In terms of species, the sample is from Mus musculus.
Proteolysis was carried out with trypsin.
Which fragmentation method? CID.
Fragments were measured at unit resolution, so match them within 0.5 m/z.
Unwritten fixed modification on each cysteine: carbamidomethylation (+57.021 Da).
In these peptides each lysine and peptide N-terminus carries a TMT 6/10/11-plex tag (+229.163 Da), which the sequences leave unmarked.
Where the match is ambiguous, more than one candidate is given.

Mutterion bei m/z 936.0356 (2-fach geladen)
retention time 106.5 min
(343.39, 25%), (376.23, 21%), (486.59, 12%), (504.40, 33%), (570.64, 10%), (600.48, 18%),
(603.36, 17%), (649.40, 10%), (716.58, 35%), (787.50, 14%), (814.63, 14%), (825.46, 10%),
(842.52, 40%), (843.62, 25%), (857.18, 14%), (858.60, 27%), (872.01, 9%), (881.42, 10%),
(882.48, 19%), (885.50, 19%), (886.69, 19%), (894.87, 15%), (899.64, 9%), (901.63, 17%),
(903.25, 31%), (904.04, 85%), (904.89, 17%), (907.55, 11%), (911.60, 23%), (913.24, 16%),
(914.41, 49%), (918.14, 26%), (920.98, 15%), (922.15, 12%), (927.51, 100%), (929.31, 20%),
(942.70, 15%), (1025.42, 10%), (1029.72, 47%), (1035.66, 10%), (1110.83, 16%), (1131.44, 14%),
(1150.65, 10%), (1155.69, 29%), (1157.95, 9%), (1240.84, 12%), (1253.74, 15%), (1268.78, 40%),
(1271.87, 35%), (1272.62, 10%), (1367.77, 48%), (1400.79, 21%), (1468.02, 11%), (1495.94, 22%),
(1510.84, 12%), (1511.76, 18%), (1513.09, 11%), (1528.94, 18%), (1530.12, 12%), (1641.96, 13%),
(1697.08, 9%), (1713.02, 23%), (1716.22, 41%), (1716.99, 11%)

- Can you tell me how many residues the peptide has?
  12 residues.

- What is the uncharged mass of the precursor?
  Take the m/z, subtract 1.00728, multiply what remains by 2, and you get 1870.057 Da.

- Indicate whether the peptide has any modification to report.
  No modification to report.

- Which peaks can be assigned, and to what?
  343.39 -> b1 | 376.23 -> y1 | 504.40 -> y2 | 600.48 -> b3 | 603.36 -> y3 | 716.58 -> y4 | 814.63 -> a5 | 825.46 -> b5-NH3 | 842.52 -> b5 | 843.62 -> b5 13C | 911.60 -> b6-H2O | 927.51 -> precursor-H2O(2+) | 942.70 -> y6 | 1029.72 -> y7 | 1155.69 -> b8 | 1157.95 -> y8 | 1253.74 -> y9-H2O | 1268.78 -> b9 | 1271.87 -> y9 | 1367.77 -> b10 | 1400.79 -> y10 | 1495.94 -> b11 | 1510.84 -> y11-H2O | 1528.94 -> y11 | 1530.12 -> y11 13C

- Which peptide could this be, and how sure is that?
  LQENQSPELVQK [firm]

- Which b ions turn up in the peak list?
  b1, b3, b5, b8, b9, b10 and b11.

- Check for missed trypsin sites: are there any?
  No missed cleavages.